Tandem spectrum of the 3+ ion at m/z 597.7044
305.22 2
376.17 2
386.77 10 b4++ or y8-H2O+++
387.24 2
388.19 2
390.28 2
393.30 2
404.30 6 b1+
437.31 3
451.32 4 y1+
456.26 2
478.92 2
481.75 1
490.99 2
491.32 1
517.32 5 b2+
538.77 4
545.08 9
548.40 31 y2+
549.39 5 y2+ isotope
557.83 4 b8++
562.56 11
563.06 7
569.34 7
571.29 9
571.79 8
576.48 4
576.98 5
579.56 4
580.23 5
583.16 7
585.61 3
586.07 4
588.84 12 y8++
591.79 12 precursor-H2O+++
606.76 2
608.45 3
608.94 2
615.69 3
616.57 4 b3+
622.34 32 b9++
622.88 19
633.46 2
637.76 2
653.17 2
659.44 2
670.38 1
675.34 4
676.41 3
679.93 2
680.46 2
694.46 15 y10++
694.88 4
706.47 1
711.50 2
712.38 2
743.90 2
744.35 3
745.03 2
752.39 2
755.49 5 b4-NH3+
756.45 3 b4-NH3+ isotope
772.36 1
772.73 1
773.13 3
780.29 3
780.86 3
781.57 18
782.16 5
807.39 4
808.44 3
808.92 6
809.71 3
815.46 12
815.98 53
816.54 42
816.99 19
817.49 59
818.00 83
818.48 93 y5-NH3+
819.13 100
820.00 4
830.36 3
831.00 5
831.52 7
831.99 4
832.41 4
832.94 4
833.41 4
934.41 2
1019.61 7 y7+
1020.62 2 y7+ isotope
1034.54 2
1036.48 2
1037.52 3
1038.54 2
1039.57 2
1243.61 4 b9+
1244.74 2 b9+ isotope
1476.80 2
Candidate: [TMTpro]-VIVRPSGTEPK[TMTpro]
Estimated confidence: 99%
Modifications: a TMTpro tag on the N-terminus and a TMTpro tag on K11; Molecular formula: C68[13C]14H141N17[15N]4O22; Intensity explained: 28%

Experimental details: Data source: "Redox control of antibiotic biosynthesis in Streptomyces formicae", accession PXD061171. This sample is of Streptomyces formicae origin. Sample details: material: whole-cell biomass; medium: SFM agar; time: 5 days growth. Protease: trypsin. The fragmentation method was CID, and the measurements were made on Orbitrap Eclipse. Fragments were measured at unit resolution, so match them within 0.5 m/z.